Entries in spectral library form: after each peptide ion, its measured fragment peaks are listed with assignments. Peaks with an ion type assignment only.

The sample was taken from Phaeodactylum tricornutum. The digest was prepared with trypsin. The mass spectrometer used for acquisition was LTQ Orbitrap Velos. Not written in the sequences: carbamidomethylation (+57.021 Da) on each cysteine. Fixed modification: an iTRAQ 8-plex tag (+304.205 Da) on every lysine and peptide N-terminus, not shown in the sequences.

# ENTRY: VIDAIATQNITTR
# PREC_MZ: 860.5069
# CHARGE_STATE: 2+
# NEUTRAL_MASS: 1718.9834
158.091(0.112) y(1)-NH3
175.119(0.735) y(1)
259.140(0.203) y(2)-NH3
276.168(0.136) y(2)
300.153(0.143) internal-IDA
305.210(0.374) cleaved tag
344.155(0.101) internal-TQN
376.283(0.234) a(1)
377.213(0.123) y(3)
404.278(1.000) b(1)
415.191(0.096) internal-ATQN
517.363(0.139) b(2)
632.389(0.340) b(3)
703.425(0.249) b(4)
833.446(0.151) y(7)
887.554(0.081) b(6)
904.483(0.306) y(8)
1017.572(0.162) y(9)
1088.604(0.891) y(10)
1203.630(0.417) y(11)
1316.714(0.780) y(12)
END
Probability: 0.90